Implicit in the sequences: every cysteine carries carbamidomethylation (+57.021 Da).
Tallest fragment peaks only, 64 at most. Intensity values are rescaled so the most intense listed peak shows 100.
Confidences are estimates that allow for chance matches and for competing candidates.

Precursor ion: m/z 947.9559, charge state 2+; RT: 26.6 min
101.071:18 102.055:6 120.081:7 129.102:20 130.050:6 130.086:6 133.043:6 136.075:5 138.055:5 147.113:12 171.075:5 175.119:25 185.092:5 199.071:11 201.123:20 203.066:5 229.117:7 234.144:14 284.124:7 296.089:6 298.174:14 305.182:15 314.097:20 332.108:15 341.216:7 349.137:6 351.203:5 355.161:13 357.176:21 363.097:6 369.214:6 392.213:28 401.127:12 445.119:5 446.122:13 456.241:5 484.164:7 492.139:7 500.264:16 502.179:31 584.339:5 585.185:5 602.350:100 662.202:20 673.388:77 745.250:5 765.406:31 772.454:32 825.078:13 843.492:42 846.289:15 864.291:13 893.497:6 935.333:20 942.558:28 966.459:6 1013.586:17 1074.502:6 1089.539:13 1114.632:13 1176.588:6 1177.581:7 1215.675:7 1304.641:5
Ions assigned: y1 +K 147.113, y2 +S 234.144, y3 +A 305.182, y4 +S 392.213, y6 +PL 602.350, y7 +A 673.388, y8 +V 772.454, y9 +A 843.492, y10 +V 942.558, y1-H2O 129.102, y1-NH3 130.086, y6-H2O 584.339, LS internal 201.123, PLS internal 298.174, AVAV internal 341.216, APLS internal 369.214, PLSAS internal 456.241, immonium C(cam) 133.043
Best hit: [Carbamyl]-SSNCTSTTAVAVAPLSASK, 90%
Modified residues: carbamylation on the N-terminus | Mass error: -6.8 ppm | Backbone bonds with an ion: 9 of 18 | Neutral mass: 1893.897 Da | Order not shown by the fragments: S1-A9, P14-L15

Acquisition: The sample analysed here came from Homo sapiens. Sample conditions: run type: fraction series; material: post-mortem brain tissue; clinical group: dementia; fraction: ERLIC fraction 14. Proteolytic enzyme: trypsin. Fragmentation method: HCD.